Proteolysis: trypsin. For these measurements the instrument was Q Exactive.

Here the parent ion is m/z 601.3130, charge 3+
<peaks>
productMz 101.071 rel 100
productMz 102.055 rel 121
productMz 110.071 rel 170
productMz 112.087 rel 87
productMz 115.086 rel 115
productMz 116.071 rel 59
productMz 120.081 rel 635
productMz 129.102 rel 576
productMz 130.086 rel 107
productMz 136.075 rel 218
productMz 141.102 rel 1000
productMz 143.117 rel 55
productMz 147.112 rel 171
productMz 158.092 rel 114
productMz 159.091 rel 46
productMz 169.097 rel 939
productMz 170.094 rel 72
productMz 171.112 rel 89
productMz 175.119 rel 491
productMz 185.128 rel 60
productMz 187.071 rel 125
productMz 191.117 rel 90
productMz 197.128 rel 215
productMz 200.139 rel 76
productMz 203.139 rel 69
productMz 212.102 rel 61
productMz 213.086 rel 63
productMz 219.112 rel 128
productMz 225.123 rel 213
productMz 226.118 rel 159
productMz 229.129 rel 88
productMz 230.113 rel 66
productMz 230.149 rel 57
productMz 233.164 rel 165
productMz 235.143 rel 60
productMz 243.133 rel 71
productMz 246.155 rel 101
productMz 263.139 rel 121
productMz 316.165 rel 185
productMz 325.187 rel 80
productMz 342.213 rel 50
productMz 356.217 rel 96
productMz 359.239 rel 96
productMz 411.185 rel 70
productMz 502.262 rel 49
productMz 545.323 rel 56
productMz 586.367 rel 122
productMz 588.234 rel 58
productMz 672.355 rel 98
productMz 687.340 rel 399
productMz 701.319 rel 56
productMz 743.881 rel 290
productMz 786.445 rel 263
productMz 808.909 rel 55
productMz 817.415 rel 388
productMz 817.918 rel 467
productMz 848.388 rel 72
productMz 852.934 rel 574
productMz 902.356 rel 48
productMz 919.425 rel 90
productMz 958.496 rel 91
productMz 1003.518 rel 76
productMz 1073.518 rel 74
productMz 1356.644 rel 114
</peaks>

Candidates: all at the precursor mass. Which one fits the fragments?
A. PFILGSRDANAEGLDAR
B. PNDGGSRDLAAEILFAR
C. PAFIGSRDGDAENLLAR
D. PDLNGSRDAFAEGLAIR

Selected: C, PAFIGSRDGDAENLLAR.

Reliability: 0.99
Matched peaks: 102.06 (immonium E), 112.09 (immonium R-NH3), 120.08 (immonium F), 141.10 (a2), 143.12 (int(IG-CO)), 158.09 (y1-NH3), 169.10 (b2), 171.11 (int(IG)), 175.12 (y1), 185.13 (int(LA)), 187.07 (int(DA)), 191.12 (int(AF-CO)), 219.11 (int(AF)), 229.13 (y2-NH3), 246.16 (y2), 316.17 (b3), 342.21 (y3-NH3), 359.24 (y3), 586.37 (y5), 687.34 (y13++), 743.88 (y14++), 786.45 (y7), 808.91 (y15-NH3++), 817.42 (y15++), 817.92 (y15++ iso1), 852.93 (y16++), 958.50 (y9), 1073.52 (y10), 1356.64 (y13-NH3)